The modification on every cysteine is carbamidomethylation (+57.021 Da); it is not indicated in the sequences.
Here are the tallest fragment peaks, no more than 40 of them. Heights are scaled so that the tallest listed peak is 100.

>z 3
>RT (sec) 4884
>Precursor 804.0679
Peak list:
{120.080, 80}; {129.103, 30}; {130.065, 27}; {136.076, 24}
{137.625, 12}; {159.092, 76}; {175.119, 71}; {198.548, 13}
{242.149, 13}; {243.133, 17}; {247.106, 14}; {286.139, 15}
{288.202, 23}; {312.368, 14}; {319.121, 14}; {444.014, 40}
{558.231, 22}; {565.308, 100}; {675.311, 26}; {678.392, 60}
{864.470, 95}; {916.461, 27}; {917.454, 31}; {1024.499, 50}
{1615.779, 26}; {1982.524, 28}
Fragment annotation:
175.119	y1
288.202	y2
565.308	y4
678.392	y5
864.470	y6
1024.499	y7
675.311	b6
916.461	b9
558.231	b5-H2O
242.149	internal IGA
243.133	internal LE
136.076	Y immonium
159.092	W immonium
Top candidate: KCDATVIGALEDICWLYNIR, good
Elemental formula: C106H168N28O32S2 | Monoisotopic mass: 2409.1821 Da | Precursor mass error: -0.1 ppm | Bonds covered: 8 of 19 | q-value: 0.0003 | Protein match: Aminopeptidase P family protein (FUT82_13130, A0A0B7GR24) | Protein positions: 183-202 | Stretches of unproven order: K1-V6, I7-A9, L10-I13, Y17-N18

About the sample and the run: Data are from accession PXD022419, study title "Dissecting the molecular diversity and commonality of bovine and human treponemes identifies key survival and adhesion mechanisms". Sample details: material: cell pellet. Peptides were generated by digestion with trypsin. The mass spectrometer used for acquisition was Q Exactive.